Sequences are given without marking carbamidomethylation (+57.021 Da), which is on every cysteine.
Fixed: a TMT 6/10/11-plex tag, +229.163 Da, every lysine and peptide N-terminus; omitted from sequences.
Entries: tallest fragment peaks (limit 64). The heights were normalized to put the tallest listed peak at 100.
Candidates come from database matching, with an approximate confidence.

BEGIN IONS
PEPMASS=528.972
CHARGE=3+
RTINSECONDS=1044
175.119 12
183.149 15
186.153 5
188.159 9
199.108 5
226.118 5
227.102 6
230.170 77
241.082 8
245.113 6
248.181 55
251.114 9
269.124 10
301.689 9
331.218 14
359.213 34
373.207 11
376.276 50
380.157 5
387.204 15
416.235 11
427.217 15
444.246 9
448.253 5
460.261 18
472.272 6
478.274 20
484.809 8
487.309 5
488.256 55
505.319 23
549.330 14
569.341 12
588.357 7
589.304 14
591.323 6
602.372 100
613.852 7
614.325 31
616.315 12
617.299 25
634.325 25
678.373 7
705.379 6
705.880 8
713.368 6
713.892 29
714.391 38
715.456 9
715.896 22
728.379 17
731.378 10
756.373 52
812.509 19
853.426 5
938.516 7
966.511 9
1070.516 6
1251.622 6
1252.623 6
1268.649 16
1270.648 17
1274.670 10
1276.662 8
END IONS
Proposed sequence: EEERPLPEK
Chance of being right: 0.99
Mods: only the fixed ones; Formula: C64[13C]8H119N15[15N]2O22; Bond coverage: 8 of 8; Protein's organism: Rattus norvegicus; Measured neutral mass: 1583.894 Da; Residues the ladder does not order: none
Identified fragments: 199.108 -> int(PE-CO) | 227.102 -> int(PE) | 230.170 -> tag ion | 301.689 -> y3++ | 331.218 -> a1+ | 359.213 -> b1+ | 376.276 -> y1+ | 387.204 -> b4++ | 427.217 -> b5-NH3++ | 460.261 -> a2+ | 484.809 -> y6++ | 487.309 -> y2-H2O+ | 488.256 -> b2+ | 505.319 -> y2+ | 549.330 -> y7++ | 589.304 -> a3+ | 602.372 -> y3+ | 613.852 -> y8++ | 617.299 -> b3+ | 715.456 -> y4+ | 756.373 -> b4-NH3+ | 812.509 -> y5+ | 853.426 -> b5-NH3+ | 966.511 -> b6-NH3+

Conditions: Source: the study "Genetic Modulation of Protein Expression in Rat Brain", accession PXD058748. Source organism: Rattus norvegicus. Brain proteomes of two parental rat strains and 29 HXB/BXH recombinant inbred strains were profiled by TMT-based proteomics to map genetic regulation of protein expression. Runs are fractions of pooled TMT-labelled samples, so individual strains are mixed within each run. Sample details: material: whole brain. Protease: trypsin. Fragmentation: HCD; instrument: Orbitrap Fusion.